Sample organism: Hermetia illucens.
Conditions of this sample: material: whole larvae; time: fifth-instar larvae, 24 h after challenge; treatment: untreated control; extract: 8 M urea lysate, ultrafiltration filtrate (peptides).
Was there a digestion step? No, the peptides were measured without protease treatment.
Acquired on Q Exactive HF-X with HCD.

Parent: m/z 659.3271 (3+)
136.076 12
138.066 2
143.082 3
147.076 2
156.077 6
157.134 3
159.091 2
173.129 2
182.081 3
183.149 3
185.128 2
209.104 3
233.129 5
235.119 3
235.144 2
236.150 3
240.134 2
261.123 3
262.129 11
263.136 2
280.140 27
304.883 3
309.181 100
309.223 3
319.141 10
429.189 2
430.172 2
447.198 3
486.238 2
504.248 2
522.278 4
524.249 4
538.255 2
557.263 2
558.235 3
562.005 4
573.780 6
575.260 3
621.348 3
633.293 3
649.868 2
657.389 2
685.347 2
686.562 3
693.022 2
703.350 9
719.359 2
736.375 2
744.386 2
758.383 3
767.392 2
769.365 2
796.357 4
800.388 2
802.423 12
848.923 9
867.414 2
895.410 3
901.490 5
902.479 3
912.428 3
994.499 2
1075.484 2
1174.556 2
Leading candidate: AAHPYKDEYVVKQQHY
Est. probability: 99%
PTMs: none
Calculated mass: 1974.9588 Da
Precursor error: +0.3 ppm
Explained intensity: 39%
Bond coverage: 11 of 15
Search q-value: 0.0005
Protein: Pupal cuticle protein Edg-78E (HERILL_LOCUS13157, A0A7R8V1W0)
Residues: 116-131
Explained peaks: 136.076 imm. Y, 143.082 b2, 182.081 y1, 262.129 b3-H2O, 280.140 b3, 319.141 y2, 429.189 y3-H2O, 430.172 y3-NH3, 447.198 y3, 504.248 internal PYKD, 522.278 internal KQQH, 558.235 y4-NH3, 575.260 y4, 633.293 internal PYKDE, 703.350 y5, 796.357 internal PYKDEY, 800.388 y12²⁺, 802.423 y6, 848.923 y13²⁺, 901.490 y7, 912.428 b8, 1075.484 b9, 1174.556 b10